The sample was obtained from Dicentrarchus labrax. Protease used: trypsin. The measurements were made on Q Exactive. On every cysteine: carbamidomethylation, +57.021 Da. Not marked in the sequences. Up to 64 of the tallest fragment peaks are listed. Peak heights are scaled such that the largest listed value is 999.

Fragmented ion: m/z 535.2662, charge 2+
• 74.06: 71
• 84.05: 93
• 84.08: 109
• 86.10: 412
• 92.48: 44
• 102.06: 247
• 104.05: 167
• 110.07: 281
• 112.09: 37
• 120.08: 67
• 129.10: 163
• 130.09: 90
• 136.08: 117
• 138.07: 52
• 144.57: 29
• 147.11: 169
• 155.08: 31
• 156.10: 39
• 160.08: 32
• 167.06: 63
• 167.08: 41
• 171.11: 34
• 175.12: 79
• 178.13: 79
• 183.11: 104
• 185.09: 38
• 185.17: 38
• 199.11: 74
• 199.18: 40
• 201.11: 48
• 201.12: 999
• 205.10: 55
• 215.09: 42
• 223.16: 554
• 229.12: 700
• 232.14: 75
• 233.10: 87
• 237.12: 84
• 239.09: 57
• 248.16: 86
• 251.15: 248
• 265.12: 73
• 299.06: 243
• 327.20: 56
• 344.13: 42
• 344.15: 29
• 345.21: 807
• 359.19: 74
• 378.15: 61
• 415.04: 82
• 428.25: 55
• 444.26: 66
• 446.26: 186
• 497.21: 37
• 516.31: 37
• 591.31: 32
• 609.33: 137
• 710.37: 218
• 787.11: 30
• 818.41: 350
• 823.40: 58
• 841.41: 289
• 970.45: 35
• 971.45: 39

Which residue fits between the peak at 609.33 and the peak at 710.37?
The spacing comes out at 101.04. That corresponds to threonine (T), residue mass 101.05.

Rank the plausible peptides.
  VEMTYTPTK, 0.99

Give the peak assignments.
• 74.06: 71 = Imm-T
• 84.05: 93 = Imm-E-H2O
• 84.08: 109 = Imm-K-NH3
• 86.10: 412 = ?
• 92.48: 44 = ?
• 102.06: 247 = Imm-E
• 104.05: 167 = Imm-M
• 110.07: 281 = ?
• 112.09: 37 = ?
• 120.08: 67 = ?
• 129.10: 163 = y1-H2O+
• 130.09: 90 = y1-NH3+
• 136.08: 117 = Imm-Y
• 138.07: 52 = ?
• 144.57: 29 = ?
• 147.11: 169 = y1+
• 155.08: 31 = ?
• 156.10: 39 = ?
• 160.08: 32 = ?
• 167.06: 63 = ?
• 167.08: 41 = ?
• 171.11: 34 = int TP-CO
• 175.12: 79 = ?
• 178.13: 79 = ?
• 183.11: 104 = ?
• 185.09: 38 = ?
• 185.17: 38 = ?
• 199.11: 74 = int TP
• 199.18: 40 = ?
• 201.11: 48 = ?
• 201.12: 999 = a2+
• 205.10: 55 = int MT-CO
• 215.09: 42 = int MT-H2O
• 223.16: 554 = ?
• 229.12: 700 = b2+
• 232.14: 75 = ?
• 233.10: 87 = int MT
• 237.12: 84 = int TY-CO
• 239.09: 57 = ?
• 248.16: 86 = y2+
• 251.15: 248 = ?
• 265.12: 73 = int TY
• 299.06: 243 = ?
• 327.20: 56 = y3-H2O+
• 344.13: 42 = ?
• 344.15: 29 = ?
• 345.21: 807 = y3+
• 359.19: 74 = ?
• 378.15: 61 = ?
• 415.04: 82 = ?
• 428.25: 55 = y4-H2O+
• 444.26: 66 = ?
• 446.26: 186 = y4+
• 497.21: 37 = int MTYT
• 516.31: 37 = ?
• 591.31: 32 = y5-H2O+
• 609.33: 137 = y5+
• 710.37: 218 = y6+
• 787.11: 30 = ?
• 818.41: 350 = ?
• 823.40: 58 = y7-H2O+
• 841.41: 289 = y7+
• 970.45: 35 = y8+
• 971.45: 39 = y8+ M+1

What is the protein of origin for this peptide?
Isocitrate dehydrogenase [NADP] (idh1, A0A8C4IYQ0), residues 169 to 177.

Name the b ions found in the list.
b2.

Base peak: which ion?
The signal at m/z 201.12 is annotated a2+: the first 2 residues (VE), charge 1+, minus CO.